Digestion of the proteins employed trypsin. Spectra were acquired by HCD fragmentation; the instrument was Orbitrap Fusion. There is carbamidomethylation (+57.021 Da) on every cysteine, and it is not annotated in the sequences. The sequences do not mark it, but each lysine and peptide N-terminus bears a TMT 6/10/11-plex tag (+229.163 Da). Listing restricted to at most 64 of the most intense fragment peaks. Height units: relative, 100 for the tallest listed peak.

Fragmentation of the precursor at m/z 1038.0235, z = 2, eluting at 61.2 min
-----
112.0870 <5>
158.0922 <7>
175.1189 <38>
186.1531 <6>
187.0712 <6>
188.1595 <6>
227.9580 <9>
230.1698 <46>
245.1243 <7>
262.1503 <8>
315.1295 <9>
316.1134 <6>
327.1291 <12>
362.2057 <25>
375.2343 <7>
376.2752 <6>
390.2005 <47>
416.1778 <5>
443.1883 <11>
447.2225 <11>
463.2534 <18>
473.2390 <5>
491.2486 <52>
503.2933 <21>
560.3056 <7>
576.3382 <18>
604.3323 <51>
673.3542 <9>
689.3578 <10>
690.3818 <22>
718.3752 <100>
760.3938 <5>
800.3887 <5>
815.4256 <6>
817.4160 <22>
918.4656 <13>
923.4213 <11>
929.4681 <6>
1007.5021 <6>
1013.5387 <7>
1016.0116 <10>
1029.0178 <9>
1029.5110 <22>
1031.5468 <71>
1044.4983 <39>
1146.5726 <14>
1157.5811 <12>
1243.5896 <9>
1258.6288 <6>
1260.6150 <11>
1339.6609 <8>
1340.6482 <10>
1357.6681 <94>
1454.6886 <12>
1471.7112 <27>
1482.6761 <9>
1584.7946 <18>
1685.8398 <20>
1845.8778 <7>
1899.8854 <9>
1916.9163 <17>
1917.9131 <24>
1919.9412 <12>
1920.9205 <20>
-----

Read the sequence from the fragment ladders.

The precursor has m/z 1038.0235 and charge 2+, which gives a neutral mass of 2074.032 Da.

y series, C-terminal end first, starting from the mass of water plus a proton (19.018):
y1 175.1189: +156.1011 = R
y2 262.1503: +87.0314 = S
y3 375.2343: +113.0840 = L/I
y4 503.2933: +128.0590 = Q
y? 689.3578: +186.0645 = a gap consistent with W, or A + D, or E + G
y? 760.3938: +71.0360 = A
y? 817.4160: +57.0222 = G
y? 918.4656: +101.0496 = T
y? 1031.5468: +113.0812 = L/I
y? 1146.5726: +115.0258 = D
y? 1260.6150: +114.0424 = N
y? 1357.6681: +97.0531 = P
y? 1471.7112: +114.0431 = N
y? 1584.7946: +113.0834 = L/I
y? 1685.8398: +101.0452 = T
Difference between MH+ and the last y ion: 389.20 = C(+57.02) with the terminal +229.16

From the N-terminus, the b series, with one proton (1.007) as its origin:
b1 390.2005: +389.1932 = C(+57.02) with the terminal +229.16
b2 491.2486: +101.0481 = T
b3 604.3323: +113.0837 = L/I
b4 718.3752: +114.0429 = N
b5 815.4256: +97.0504 = P
b6 929.4681: +114.0425 = N
b7 1044.4983: +115.0302 = D
b8 1157.5811: +113.0828 = L/I
b9 1258.6288: +101.0477 = T

Combined: CTLNPNDLTGA<186.0645>QLSR. These steps give only the mass of each gap. Mass does not tell L from I, so L stands for either.

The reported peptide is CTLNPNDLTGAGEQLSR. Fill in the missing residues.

186.0645 Da is GE, whose residues add up to 186.064.
Whole peptide: calculated 2074.032 Da, measured 2074.032.

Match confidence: very high
Identified fragments: {"y1": 175.1189, "y2": 262.1503, "y3": 375.2343, "y4": 503.2933, "y6": 689.3578, "y7": 760.3938, "y8": 817.4160, "y9": 918.4656, "y10": 1031.5468, "y11": 1146.5726, "y12": 1260.6150, "y13": 1357.6681, "y14": 1471.7112, "y15": 1584.7946, "y16": 1685.8398, "b1": 390.2005, "b2": 491.2486, "b3": 604.3323, "b4": 718.3752, "b5": 815.4256, "b6": 929.4681, "b7": 1044.4983, "b8": 1157.5811, "b9": 1258.6288, "y1-NH3": 158.0922, "y2-NH3": 245.1243, "y8-NH3": 800.3887, "y10-H2O": 1013.5387, "y12-NH3": 1243.5896, "y13-H2O": 1339.6609, "y13-NH3": 1340.6482, "y14-NH3": 1454.6886, "b2-H2O": 473.2390, "a1": 362.2057, "a2": 463.2534, "a3": 576.3382, "a4": 690.3818, "precursor-H2O 2+": 1029.0178, "precursor-NH3 2+": 1029.5110, "GE internal": 187.0712, "GEQ internal": 315.1295, "PND internal": 327.1291, "imm R-NH3": 112.0870, "tag ion": 230.1698}